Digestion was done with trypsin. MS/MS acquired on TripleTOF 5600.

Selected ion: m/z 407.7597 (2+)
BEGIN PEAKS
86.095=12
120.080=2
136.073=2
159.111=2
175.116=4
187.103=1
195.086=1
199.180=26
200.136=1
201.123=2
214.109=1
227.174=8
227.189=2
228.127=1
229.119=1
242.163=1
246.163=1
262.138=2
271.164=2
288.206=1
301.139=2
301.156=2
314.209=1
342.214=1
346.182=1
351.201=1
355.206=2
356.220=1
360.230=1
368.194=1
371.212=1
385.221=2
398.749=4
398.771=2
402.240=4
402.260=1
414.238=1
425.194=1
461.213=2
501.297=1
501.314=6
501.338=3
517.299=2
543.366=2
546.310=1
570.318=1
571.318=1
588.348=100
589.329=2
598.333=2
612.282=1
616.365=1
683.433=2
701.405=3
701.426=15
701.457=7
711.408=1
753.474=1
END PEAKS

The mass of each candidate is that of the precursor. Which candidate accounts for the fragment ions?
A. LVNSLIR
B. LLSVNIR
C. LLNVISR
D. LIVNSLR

LLSVNIR, choice B. For the b and y ions, the match counts are 4 for A, 8 for B, 4 for C and 5 for D.

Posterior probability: 99%
Assignments:
ion	m/z
y5	588.348
a2	199.180
y6	701.426
L/I immonium	86.095
b2	227.174
y4	501.314
precursor-H2O++	398.749
y1	175.116
y3	402.240
y6-H2O	683.433
LS internal	201.123
y3-NH3	385.221
b3	314.209
y5-NH3	571.318
y6-H2O++	342.214
y2	288.206